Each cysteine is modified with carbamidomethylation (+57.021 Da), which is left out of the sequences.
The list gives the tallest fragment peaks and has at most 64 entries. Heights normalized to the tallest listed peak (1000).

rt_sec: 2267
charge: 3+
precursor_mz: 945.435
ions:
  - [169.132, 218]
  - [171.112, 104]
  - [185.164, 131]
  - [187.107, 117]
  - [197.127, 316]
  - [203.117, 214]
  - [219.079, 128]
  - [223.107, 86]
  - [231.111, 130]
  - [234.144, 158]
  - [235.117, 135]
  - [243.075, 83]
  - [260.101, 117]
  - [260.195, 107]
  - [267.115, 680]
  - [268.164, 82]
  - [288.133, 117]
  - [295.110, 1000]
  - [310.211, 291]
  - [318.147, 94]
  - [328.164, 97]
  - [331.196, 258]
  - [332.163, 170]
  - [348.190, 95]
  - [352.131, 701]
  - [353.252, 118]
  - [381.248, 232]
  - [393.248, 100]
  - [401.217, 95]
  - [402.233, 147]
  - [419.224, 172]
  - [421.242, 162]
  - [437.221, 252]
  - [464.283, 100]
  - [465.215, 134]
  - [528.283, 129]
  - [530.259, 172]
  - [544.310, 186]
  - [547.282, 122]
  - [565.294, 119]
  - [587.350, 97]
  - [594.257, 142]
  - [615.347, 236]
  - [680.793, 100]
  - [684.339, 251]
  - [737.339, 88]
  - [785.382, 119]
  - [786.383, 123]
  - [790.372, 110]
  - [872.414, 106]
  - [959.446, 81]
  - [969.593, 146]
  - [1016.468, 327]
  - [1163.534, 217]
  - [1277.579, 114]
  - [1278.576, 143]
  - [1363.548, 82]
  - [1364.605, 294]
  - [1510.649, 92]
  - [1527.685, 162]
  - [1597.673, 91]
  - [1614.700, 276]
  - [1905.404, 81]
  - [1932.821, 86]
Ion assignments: 169.132 (internal-PV-CO); 171.112 (internal-GI); 187.107 (internal-VS); 197.127 (internal-PV); 219.079 (internal-AM(ox)); 231.111 (b2-CH4SO+); 234.144 (y2+); 267.115 (a2+); 288.133 (b3-CH4SO+); 295.110 (b2+); 310.211 (internal-PVI); 318.147 (internal-AM(ox)V); 332.163 (internal-IAM(ox)); 352.131 (b3+); 381.248 (internal-PVIA); 401.217 (y4-H2O+); 419.224 (y4+); 437.221 (a4+); 465.215 (b4+); 528.283 (internal-PVIAM(ox)); 530.259 (y5-NH3+); 547.282 (y5+); 594.257 (b5+); 684.339 (y6+); 785.382 (y7+); 790.372 (b7+); 872.414 (y8+); 959.446 (y9+); 1016.468 (y10+); 1163.534 (y11+); 1277.579 (y12+); 1278.576 (y12+ isotope); 1364.605 (y13+); 1510.649 (y14-NH3+); 1527.685 (y14+); 1597.673 (y15-NH3+); 1614.700 (y15+)
Leading candidate: M(ox)FGIEPVIAM(ox)VSYSNFGSSTHQNASK, probability 99%
Molecular formula: C123H188N32O41S2
Calculated mass: 2833.3051 Da
Share of listed intensity explained: 70%
Backbone bonds with an ion: 18 of 25
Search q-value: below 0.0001
Neutral mass: 2833.283 Da

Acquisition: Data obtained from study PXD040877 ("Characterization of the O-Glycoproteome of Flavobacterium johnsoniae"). The biological source of the sample is Flavobacterium johnsoniae UW101. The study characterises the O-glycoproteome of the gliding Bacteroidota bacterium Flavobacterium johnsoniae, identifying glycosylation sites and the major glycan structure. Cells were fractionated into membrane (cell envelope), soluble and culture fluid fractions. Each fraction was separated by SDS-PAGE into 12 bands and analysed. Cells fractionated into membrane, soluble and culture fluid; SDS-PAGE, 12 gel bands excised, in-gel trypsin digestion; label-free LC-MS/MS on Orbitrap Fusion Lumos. Conditions of this sample: strain: UW101; material: soluble fraction; extract: SDS-PAGE gel bands, trypsin digest. The enzyme used for digestion was trypsin. The experiment used Orbitrap Fusion Lumos as its mass spectrometer.